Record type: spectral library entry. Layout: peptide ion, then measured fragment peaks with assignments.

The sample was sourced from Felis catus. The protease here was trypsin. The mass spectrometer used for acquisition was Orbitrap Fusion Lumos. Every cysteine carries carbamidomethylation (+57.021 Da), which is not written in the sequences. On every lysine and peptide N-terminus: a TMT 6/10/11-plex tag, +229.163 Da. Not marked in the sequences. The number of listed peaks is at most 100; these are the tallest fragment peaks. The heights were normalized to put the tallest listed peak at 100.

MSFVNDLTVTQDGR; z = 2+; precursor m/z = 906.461
110.071	6%,
112.087	6% (Imm-R-NH3),
115.086	3%,
133.043	6%,
136.075	8%,
158.092	9% (y1-NH3+),
159.091	7%,
175.119	29% (y1+),
176.159	7%,
178.240	4%,
186.153	5%,
188.159	7%,
201.522	4%,
209.271	3%,
215.113	5% (y2-NH3+),
230.113	4% (int. TQ),
230.170	100% (whole tag),
230.182	7%,
232.140	68% (y2+),
246.155	4%,
300.166	4%,
312.130	4%,
330.140	4% (y3-NH3+),
333.215	27% (a1+),
347.166	6% (y3+),
350.275	4%,
361.210	57% (b1+),
376.276	12%,
388.229	17%,
420.245	3% (a2+),
430.232	5% (b2-H2O+),
433.297	4%,
448.242	21% (b2+),
474.293	12%,
530.349	22%,
554.234	6%,
560.284	4%,
567.315	12% (a3+),
569.293	4%,
576.271	6% (y5+),
595.311	27% (b3+),
606.333	4%,
630.355	7%,
634.325	9%,
666.384	5% (a4+),
675.339	6% (y6+),
677.364	4%,
694.377	23% (b4+),
749.349	39%,
776.387	7% (y7+),
790.389	6%,
804.936	4%,
808.418	10% (b5+),
828.474	9%,
828.944	4%,
836.382	18%,
846.486	7%,
860.916	5%,
884.448	9%,
889.470	51% (y8+),
897.449	12% (prec-H2O++),
899.512	5%,
922.440	4%,
923.445	56% (b6+),
962.426	7%,
968.415	16%,
976.464	4%,
994.467	7%,
1004.493	8% (y9+),
1022.459	12%,
1036.529	13% (b7+),
1053.430	6%,
1063.495	57%,
1081.502	9%,
1091.479	10%,
1101.504	6% (y10-NH3+),
1118.538	16% (y10+),
1119.558	8% (b8-H2O+),
1137.575	21% (b8+),
1166.669	5%,
1178.519	9%,
1182.488	22%,
1210.542	14%,
1217.612	12% (y11+),
1236.640	7% (b9+),
1319.678	5% (b10-H2O+),
1338.546	15%,
1364.679	12% (y12+),
1405.546	4%,
1451.659	25%,
1495.655	4%,
1563.732	4%,
1580.766	9% (b12+),
1582.704	14%,
1636.720	5%,
1638.793	5%,
1653.721	11%,
1654.745	26%,
1656.776	15%,
1657.740	24%
How sure: secure, 99%

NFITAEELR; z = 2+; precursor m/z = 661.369
102.054	9% (Imm-E),
103.145	3%,
106.282	3%,
106.761	3%,
108.852	3%,
113.070	4%,
116.070	3%,
133.913	4%,
143.852	3%,
151.087	4%,
151.467	4%,
156.112	7%,
158.092	12% (y1-NH3+),
173.149	5%,
175.118	50% (y1+),
185.384	4%,
186.152	6%,
187.987	5%,
194.999	5%,
212.277	5%,
221.024	5%,
230.169	79% (whole tag),
245.435	5%,
268.465	5%,
271.175	17% (y2-NH3+),
288.201	100% (y2+),
316.219	9% (a1+),
319.316	6%,
324.638	5%,
330.128	6% (int. AEE),
344.211	42% (b1+),
353.206	6%,
376.273	23%,
377.238	10%,
379.721	14%,
417.243	21% (y3+),
431.178	7%,
463.284	15% (a2+),
491.279	46% (b2+),
492.263	59%,
593.473	6%,
594.399	5%,
603.401	11%,
604.362	42% (b3+),
617.321	10% (y5+),
639.352	7%,
652.361	24% (prec-H2O++),
652.857	26% (prec-NH3++),
687.398	10% (b4-H2O+),
705.408	31% (b4+),
718.368	23% (y6+),
776.446	39% (b5+),
829.491	35%,
830.418	6%,
830.496	76%,
831.453	19% (y7+),
833.399	11%,
877.486	9%,
905.486	66% (b6+),
945.520	13%,
946.482	8%,
978.519	32% (y8+),
1006.534	12% (a7+),
1007.812	6%,
1034.527	74% (b7+),
1092.566	22%,
1147.594	21%,
1149.592	11%,
1156.913	6%,
1163.603	20%,
1164.602	85%,
1166.609	73%
How sure: secure, 99%

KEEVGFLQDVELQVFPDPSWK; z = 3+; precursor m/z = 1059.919
101.071	3% (Imm-Q),
102.216	2%,
105.970	2%,
115.156	2%,
115.655	2%,
118.474	2%,
120.080	3% (Imm-F),
136.684	2%,
139.500	2%,
167.814	3%,
178.239	12%,
191.014	3%,
209.165	3%,
213.087	5% (int. PD),
230.169	19% (whole tag),
242.149	6% (int. LQ),
343.254	8%,
376.275	12% (y1+),
387.726	3%,
400.074	3%,
400.175	3%,
423.258	4% (b3++),
472.875	3%,
501.303	4% (b5++),
506.316	12%,
560.843	5%,
562.353	10% (y2+),
574.838	13% (b6++),
605.812	3%,
609.869	4%,
619.399	4%,
631.380	16% (b7++),
649.385	7% (y3+),
676.421	6%,
695.408	15% (b8++),
716.457	4%,
743.919	5% (b9-H2O++),
744.411	5% (b9-NH3++),
745.437	4%,
746.437	75% (y4+),
752.420	16%,
752.922	100% (b9++),
788.457	7%,
801.453	6%,
802.455	20% (b10++),
848.819	4%,
861.464	5% (y5+),
866.472	7%,
866.975	53% (b11++),
923.520	13% (b12++),
932.030	8%,
958.515	33% (y6+),
987.544	10% (b13++),
1081.616	4%,
1105.582	10% (y7+),
1120.667	4% (a6+),
1148.663	7% (b6+),
1261.742	5% (b7+),
1317.767	5%,
1329.703	6%,
1428.797	4%,
1499.812	7%,
1576.455	4%
How sure: secure, 99%